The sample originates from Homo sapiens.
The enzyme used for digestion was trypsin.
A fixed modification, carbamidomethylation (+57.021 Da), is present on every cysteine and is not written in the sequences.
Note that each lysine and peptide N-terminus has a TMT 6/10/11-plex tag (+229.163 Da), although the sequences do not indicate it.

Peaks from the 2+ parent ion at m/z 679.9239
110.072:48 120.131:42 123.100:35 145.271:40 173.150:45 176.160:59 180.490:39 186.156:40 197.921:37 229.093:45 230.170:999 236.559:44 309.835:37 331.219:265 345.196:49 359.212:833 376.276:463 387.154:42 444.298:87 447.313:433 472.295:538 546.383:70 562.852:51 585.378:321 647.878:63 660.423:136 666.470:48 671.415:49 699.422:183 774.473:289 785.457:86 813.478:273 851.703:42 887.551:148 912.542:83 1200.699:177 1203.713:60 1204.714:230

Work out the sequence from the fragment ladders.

In neutral form, the 2+ precursor at m/z 679.9239 has a mass of 1357.833 Da.

Take water plus a proton (19.018) as the start and read the y series from the C-terminus:
y1 376.276: +357.258 = K(+229.16)
y2 447.313: +71.037 = A
y3 546.383: +99.070 = V
y4 660.423: +114.040 = N
y5 774.473: +114.050 = N
y6 887.551: +113.078 = L/I
From the end of the y ladder to the whole peptide (MH+): 471.29 = a gap consistent with E + L/I, after taking off the terminal +229.16

Take a proton (1.007) as the start and read the b series from the N-terminus:
b1 359.212: +358.205 = E with the terminal +229.16
b2 472.295: +113.083 = L/I
b3 585.378: +113.083 = L/I
b4 699.422: +114.044 = N
b5 813.478: +114.056 = N
b6 912.542: +99.064 = V
The whole peptide (MH+ - H2O) lies 428.29 above the last b ion, matching a gap consistent with A + K(+229.16)

The peptide matched here is ELINNVAK; its mass is calculated as 1357.833 Da. The mass differences alone cannot distinguish L from I.

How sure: confident, 99%
Assignments:
internal NN 229.093
intact tag 230.170
a(1) 331.219
b(1) 359.212
y(1) 376.276
a(2) 444.298
y(2) 447.313
b(2) 472.295
y(3) 546.383
b(3) 585.378
y(4) 660.423
p-NH3^2 671.415
b(4) 699.422
y(5) 774.473
b(5) 813.478
y(6) 887.551
b(6) 912.542